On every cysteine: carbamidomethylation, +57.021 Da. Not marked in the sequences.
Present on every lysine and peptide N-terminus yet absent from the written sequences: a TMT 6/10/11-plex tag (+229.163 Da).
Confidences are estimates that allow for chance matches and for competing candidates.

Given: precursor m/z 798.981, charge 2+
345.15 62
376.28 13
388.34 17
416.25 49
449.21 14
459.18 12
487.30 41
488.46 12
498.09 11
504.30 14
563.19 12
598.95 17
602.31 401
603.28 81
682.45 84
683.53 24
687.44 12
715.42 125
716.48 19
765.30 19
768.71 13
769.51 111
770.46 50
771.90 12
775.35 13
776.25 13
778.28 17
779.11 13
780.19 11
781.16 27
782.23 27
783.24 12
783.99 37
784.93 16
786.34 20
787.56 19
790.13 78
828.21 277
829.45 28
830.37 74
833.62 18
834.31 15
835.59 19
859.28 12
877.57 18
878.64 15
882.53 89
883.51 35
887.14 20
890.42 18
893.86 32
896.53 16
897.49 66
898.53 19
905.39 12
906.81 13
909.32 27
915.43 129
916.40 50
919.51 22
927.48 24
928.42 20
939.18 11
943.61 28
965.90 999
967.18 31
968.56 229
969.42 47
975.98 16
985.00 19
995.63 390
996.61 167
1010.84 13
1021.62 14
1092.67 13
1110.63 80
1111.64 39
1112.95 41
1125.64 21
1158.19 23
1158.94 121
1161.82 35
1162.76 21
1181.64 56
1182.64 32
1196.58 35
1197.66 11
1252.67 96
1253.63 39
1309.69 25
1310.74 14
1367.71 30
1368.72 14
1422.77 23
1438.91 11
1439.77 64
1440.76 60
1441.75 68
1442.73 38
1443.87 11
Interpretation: DAADLLSPLALLR, 99%
Mods: only the fixed ones
Molecular formula: C69[13C]4H126N17[15N]O21
Protein match: Major facilitator superfamily domain-containing protein 10 (MFSD10, Q14728)
Order not shown by the fragments: P8-L9
Ion assignments: 682.45 -> y(6), 769.51 -> y(7), 882.53 -> y(8), 995.63 -> y(9), 1110.63 -> y(10), 1181.64 -> y(11), 1252.67 -> y(12), 345.15 -> b(1), 416.25 -> b(2), 487.30 -> b(3), 602.31 -> b(4), 715.42 -> b(5), 915.43 -> b(7), 1125.64 -> b(9), 1196.58 -> b(10), 1309.69 -> b(11), 1422.77 -> b(12), 897.49 -> b(7)-H2O, 790.13 -> precursor-H2O(2+), 488.46 -> b(3) iso1, 603.28 -> b(4) iso1, 683.53 -> y(6) iso1, 716.48 -> b(5) iso1, 770.46 -> y(7) iso1, 883.51 -> y(8) iso1, 898.53 -> b(7)-H2O iso1, 916.40 -> b(7) iso1, 996.61 -> y(9) iso1, 1111.64 -> y(10) iso1, 1182.64 -> y(11) iso1, 1197.66 -> b(10) iso1, 1253.63 -> y(12) iso1, 1310.74 -> b(11) iso1

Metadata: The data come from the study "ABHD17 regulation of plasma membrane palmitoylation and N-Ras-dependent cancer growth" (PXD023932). The analysed material came from Homo sapiens. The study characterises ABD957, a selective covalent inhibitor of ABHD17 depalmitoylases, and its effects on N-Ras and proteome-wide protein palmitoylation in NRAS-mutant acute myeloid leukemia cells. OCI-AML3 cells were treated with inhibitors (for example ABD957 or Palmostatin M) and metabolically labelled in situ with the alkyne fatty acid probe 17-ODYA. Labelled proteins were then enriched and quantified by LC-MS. Sample conditions: strain: OCI-AML3; material: cells. Cleavage enzyme: trypsin. These are CID spectra. Low-resolution MS/MS; allow 0.5 m/z on fragment masses.